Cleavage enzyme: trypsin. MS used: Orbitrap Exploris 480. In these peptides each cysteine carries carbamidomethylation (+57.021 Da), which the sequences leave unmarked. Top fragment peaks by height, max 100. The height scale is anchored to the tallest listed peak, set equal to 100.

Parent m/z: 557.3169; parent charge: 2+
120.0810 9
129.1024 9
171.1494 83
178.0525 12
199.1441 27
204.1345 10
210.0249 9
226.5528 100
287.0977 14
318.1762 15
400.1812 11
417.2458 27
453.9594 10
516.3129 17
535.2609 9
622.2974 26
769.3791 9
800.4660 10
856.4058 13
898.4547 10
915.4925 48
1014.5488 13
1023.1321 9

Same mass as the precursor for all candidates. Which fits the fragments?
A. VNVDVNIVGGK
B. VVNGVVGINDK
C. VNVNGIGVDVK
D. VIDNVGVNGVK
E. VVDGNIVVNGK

E
Matched b and y ions by option: 2 for A, 3 for B, 1 for C, 3 for D and 8 for E.

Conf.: 0.99
Annotation: y1-H2O 129.1024, a2 171.1494, b2 199.1441, y2 204.1345, int. DGN 287.0977, y3 318.1762, int. DGNI 400.1812, y4 417.2458, y5 516.3129, y8 800.4660, y9-NH3 898.4547, y9 915.4925, y10 1014.5488